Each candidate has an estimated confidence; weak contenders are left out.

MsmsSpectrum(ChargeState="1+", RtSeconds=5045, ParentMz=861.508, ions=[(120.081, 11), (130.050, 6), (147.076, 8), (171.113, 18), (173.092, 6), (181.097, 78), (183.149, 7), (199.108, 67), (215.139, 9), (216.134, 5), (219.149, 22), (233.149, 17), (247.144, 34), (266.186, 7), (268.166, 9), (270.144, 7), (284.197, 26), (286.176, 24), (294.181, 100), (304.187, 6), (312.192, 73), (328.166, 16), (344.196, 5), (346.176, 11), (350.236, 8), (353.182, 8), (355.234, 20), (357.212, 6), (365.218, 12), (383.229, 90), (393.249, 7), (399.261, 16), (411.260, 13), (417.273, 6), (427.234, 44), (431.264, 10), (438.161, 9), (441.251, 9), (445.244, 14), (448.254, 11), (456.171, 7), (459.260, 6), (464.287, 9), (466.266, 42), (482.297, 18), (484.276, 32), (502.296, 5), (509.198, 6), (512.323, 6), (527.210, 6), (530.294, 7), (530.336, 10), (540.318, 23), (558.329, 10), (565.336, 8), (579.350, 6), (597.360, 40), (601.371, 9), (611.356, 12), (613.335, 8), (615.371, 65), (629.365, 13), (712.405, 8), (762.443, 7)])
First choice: VFPTIATI
Confidence in the match: 0.99
Modified residues: none
Formula: C42H68N8O11
Calculated mass: 860.5008 Da
Intensity explained: 60%
Cleavages seen: 6 of 7
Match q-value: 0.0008
Species: Homo sapiens
Order not fixed by the main ion series: T7-I8
Ion assignments: 233.149: y2 | 304.187: y3 | 417.273: y4 | 615.371: y6 | 762.443: y7 | 247.144: b2 | 344.196: b3 | 445.244: b4 | 558.329: b5 | 629.365: b6 | 215.139: y2-H2O | 286.176: y3-H2O | 399.261: y4-H2O | 597.360: y6-H2O | 427.234: b4-H2O | 540.318: b5-H2O | 611.356: b6-H2O | 712.405: b7-H2O | 219.149: a2 | 530.336: a5 | 601.371: a6 | 294.181: internal PTI-H2O | 312.192: internal PTI | 328.166: internal FPT-H2O | 346.176: internal FPT | 383.229: internal PTIA | 459.260: internal FPTI | 484.276: internal PTIAT | 120.081: immonium F

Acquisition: The specimen is from Homo sapiens. Conditions of this sample: extract: HLA-I bound peptides (immunoprecipitation). Sample preparation did not include digestion with a protease. Instrument: Orbitrap Fusion Lumos (fragmentation by HCD).